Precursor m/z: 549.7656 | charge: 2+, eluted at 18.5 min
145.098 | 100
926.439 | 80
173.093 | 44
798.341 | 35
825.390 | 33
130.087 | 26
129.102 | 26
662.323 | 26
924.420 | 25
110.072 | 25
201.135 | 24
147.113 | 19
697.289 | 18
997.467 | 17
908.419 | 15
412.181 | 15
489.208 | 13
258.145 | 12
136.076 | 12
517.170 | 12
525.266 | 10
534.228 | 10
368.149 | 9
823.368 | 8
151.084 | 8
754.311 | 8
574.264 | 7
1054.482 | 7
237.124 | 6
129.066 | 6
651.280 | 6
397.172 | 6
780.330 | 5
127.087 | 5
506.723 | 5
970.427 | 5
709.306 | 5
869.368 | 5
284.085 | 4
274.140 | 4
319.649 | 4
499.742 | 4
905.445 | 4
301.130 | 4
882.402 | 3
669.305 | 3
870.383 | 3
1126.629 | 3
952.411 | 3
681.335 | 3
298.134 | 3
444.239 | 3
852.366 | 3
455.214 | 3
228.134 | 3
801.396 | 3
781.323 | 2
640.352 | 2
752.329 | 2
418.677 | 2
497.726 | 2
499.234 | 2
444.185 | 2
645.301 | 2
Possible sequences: {"TATYHINEK with a sodium ion in place of a proton (+21.982 Da); the site is not settled": "high"}
Protein match: Solute-binding protein family 5 domain-containing protein (HMPREF9195_01701, A0AA87NNS8)
Interpreted peaks: imm. H at 110.07 | y(1)-H2O+ at 129.10 | y(1)-NH3+ at 130.09 | imm. Y at 136.08 | a(2)+ at 145.10 | y(1)+ at 147.11 | b(2)+ at 173.09 | internal IN at 228.13 | b(3)+ at 274.14 | y(2)+ at 298.13 | internal YH at 301.13 | y(3)+ at 412.18 | y(7)-NH3++ at 455.21 | y(8)++ at 499.23 | y(4)+ at 525.27 | b(5)+ at 574.26 | y(5)-NH3+ at 645.30 | y(5)+ at 662.32 | b(7)+ at 801.40 | y(6)+ at 825.39 | y(7)-H2O+ at 908.42 | a(8)+ at 924.42 | y(7)+ at 926.44 | b(8)+ at 952.41 | y(8)+ at 997.47

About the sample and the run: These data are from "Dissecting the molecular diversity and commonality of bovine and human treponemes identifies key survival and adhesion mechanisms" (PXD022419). Enzyme: trypsin. Measured on Q Exactive.